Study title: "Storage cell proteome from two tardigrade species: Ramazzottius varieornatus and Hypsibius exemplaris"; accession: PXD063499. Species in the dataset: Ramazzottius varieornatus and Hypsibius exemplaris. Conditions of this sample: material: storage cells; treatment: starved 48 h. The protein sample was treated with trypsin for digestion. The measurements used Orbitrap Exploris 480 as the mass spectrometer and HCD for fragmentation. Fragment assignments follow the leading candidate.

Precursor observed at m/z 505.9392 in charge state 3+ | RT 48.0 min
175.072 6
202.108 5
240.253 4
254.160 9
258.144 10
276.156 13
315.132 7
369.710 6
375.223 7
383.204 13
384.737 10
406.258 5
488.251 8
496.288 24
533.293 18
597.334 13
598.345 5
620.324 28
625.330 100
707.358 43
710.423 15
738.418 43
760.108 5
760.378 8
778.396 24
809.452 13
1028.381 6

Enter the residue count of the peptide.
Number of residues: 14.

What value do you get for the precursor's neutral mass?
First m/z − 1.00728, then × 3: 1514.796 Da.

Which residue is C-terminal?
Lysine, K.

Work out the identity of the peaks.
| m/z | ion |
|---|---|
| 276.156 | y2 |
| 375.223 | y3 |
| 533.293 | y5 |
| 620.324 | y6 |
| 707.358 | y7 |
| 778.396 | y8 |
| 254.160 | b2 |
| 383.204 | b3 |
| 496.288 | b4 |
| 625.330 | b5 |
| 738.418 | b6 |
| 369.710 | b6++ |
| 809.452 | b7 |
| 258.144 | y2-H2O |
| 760.378 | y8-H2O |
| 597.334 | a5 |
| 710.423 | a6 |
| 175.072 | internal SS |

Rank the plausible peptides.
RPELELASSSAVEK
Assignment confidence: almost certain, 99%
Competing matches: none